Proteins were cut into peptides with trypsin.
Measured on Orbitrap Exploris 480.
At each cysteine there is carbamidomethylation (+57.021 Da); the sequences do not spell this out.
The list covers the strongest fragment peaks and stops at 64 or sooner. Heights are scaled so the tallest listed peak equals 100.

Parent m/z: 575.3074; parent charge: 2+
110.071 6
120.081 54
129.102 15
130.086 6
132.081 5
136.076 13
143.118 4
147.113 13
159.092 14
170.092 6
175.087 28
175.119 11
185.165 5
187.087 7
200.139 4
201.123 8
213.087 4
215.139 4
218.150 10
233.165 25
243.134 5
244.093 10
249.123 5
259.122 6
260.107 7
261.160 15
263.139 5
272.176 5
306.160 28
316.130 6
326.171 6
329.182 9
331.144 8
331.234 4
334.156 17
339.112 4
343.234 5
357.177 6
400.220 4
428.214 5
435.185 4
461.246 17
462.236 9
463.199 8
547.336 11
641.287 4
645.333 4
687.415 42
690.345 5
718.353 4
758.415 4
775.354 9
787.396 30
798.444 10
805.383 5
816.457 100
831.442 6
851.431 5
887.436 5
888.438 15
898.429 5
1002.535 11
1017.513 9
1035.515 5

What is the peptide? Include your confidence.
- FWELISQAR: 90%

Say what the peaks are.
- 175.12: y1
- 461.25: y4
- 687.42: y6
- 816.46: y7
- 1002.54: y8
- 334.16: b2
- 463.20: b3
- 798.44: y7-H2O
- 400.22: y7-NH3++
- 887.44: b7-NH3
- 306.16: a2
- 201.12: int. IS
- 215.14: int. EL-CO
- 243.13: int. EL
- 316.13: int. WE
- 329.18: int. ISQ
- 120.08: imm(F)
- 159.09: imm(W)

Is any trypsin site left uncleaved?
No, none.